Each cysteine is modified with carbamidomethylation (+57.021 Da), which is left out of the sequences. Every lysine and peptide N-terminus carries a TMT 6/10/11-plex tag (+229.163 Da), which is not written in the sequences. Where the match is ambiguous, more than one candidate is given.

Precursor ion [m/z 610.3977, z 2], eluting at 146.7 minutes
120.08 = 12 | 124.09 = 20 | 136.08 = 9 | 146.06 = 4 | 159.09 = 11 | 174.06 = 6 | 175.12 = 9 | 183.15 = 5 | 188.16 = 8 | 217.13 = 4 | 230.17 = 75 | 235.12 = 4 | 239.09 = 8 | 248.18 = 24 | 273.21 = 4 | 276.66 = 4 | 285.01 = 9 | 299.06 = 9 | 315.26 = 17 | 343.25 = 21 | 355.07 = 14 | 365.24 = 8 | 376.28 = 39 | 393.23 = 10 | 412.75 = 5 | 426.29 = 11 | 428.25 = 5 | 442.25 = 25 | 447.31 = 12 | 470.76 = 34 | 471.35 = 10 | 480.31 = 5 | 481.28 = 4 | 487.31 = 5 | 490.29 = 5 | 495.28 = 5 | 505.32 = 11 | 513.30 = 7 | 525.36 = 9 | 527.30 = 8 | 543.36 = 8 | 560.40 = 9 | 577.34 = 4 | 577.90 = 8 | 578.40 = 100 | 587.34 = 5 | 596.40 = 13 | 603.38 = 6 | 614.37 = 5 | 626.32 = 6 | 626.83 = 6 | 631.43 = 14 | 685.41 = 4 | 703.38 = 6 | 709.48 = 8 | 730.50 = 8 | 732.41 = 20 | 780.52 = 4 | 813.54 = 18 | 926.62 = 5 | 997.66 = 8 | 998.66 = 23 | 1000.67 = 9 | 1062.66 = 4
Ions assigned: 578.40 -> parent-CH4SO++ | 230.17 -> tag ion | 376.28 -> y1+ | 343.25 -> b1+ | 813.54 -> y6-CH4SO+ | 315.26 -> a1+ | 631.43 -> y4+ | 596.40 -> b4-CH4SO+ | 447.31 -> y2+ | 426.29 -> b2-CH4SO+ | 525.36 -> b3-CH4SO+ | 560.40 -> y3+ | 709.48 -> b5-CH4SO+ | 730.50 -> y5+ | 490.29 -> b2+ | 780.52 -> b6-CH4SO+
Suggested sequence: LM(ox)VALAK (prob. 99%)
Modifications: oxidation on M2
Mass error: +2.7 ppm
Cleavages seen: 6 of 6
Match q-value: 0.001
Order not shown by the fragments: none

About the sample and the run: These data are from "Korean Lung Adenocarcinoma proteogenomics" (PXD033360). Organism: Homo sapiens. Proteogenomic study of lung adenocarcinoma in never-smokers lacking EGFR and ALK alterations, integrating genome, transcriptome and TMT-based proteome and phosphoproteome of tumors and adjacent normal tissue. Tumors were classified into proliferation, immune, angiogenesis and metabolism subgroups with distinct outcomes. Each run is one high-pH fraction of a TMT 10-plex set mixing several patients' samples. Conditions of this sample: material: lung tissue; clinical group: never-smoker lung adenocarcinoma without EGFR or ALK alteration; extract: tryptic peptides, high-pH reversed-phase fraction, global proteome; fraction: 11. Digestion protease: trypsin. The mass spectrometer used was Q Exactive, with HCD as the fragmentation method.